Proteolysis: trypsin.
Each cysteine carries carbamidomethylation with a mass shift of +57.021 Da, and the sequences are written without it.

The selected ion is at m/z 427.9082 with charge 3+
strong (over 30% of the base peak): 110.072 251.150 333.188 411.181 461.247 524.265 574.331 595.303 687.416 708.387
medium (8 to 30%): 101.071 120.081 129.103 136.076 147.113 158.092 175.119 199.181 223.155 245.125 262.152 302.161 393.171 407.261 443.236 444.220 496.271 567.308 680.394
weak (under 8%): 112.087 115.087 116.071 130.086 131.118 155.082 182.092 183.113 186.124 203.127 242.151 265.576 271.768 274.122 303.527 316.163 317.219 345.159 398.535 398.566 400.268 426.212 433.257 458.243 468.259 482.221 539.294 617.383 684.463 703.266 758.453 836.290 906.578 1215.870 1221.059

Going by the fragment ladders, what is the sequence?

Neutral mass 1280.703 Da (precursor m/z 427.9082, 3+).

Starting from water plus a proton (19.018), the y series reads from the C-terminus:
y1 175.119: +156.101 = R
y2 262.152: +87.033 = S
y3 333.188: +71.036 = A
y4 461.247: +128.059 = Q
y5 574.331: +113.084 = L/I
y6 687.416: +113.085 = L/I
y7 758.453: +71.037 = A
Spacing between the final y ion and MH+: 523.26 = unidentified residues

b-ion series, N-terminus onward, starting at 1.007 (a proton):
b2 251.150: +250.143 = possibly H + L/I
b3 411.181: +160.031 = C(+57.02)
b4 524.265: +113.084 = L/I
b5 595.303: +71.038 = A
b6 708.387: +113.084 = L/I

Result: [250.143 Da]CLALLQASR, incomplete where a mass is shown. Any L could be I.

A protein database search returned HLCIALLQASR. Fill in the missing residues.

HL weighs 250.143, for the gap of 250.143.
Peptide mass: 1280.702 Da (calculated).

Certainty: 99%
Marked peaks:
101.07	imm Q
110.07	imm H
112.09	imm R-NH3
158.09	y1-NH3
175.12	y1
223.16	a2
242.15	int LQ
245.13	y2-NH3
251.15	b2
262.15	y2
274.12	int LC
316.16	y3-NH3
333.19	y3
345.16	int CIA
393.17	b3-H2O
411.18	b3
443.24	y4-H2O
444.22	y4-NH3
458.24	int LCIA
461.25	y4
496.27	a4
524.27	b4
567.31	a5
574.33	y5
595.30	b5
680.39	a6
687.42	y6
708.39	b6
758.45	y7